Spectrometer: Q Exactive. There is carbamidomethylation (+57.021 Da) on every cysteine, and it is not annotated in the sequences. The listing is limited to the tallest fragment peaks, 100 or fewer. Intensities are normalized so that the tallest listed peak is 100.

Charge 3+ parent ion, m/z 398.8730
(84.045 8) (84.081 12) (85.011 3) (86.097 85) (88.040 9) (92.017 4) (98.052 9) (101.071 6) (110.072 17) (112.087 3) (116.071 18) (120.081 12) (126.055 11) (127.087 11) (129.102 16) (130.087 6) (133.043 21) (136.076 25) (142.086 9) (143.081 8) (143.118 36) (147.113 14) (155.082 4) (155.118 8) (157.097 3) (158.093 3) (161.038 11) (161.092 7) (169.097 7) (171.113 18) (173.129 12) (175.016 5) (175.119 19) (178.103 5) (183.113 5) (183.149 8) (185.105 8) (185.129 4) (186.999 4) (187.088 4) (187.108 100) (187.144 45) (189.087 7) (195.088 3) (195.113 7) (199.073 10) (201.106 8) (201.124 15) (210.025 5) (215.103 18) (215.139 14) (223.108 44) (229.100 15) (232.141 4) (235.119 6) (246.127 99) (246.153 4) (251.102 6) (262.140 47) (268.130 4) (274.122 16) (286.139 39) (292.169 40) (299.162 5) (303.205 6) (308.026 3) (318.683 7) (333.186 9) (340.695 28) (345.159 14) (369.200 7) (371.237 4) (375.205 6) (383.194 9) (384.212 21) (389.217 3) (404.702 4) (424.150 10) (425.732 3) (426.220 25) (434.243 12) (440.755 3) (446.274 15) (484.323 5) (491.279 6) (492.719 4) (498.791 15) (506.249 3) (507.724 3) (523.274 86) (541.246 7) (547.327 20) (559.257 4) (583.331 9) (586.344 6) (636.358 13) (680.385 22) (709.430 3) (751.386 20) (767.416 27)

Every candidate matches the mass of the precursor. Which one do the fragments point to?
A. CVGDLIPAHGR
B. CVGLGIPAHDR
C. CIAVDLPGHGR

Select C (CIAVDLPGHGR). Looking at matched b and y ions, we get 4 for A, 2 for B and 14 for C.

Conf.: firm, 99%
Ion assignments: 175.119 is y_1 | 232.141 is y_2 | 369.200 is y_3 | 185.105 is y_3^2+ | 426.220 is y_4 | 523.274 is y_5 | 262.140 is y_5^2+ | 636.358 is y_6 | 318.683 is y_6^2+ | 751.386 is y_7 | 425.732 is y_8^2+ | 274.122 is b_2 | 345.159 is b_3 | 559.257 is b_5 | 158.093 is y_1-NH3 | 506.249 is y_5-NH3 | 541.246 is b_5-H2O | 133.043 is a_1 | 246.127 is a_2 | 286.139 is int AVD | 383.194 is int DLPG | 86.097 is Imm-L/I | 88.040 is Imm-D | 110.072 is Imm-H | 112.087 is Imm-R-NH3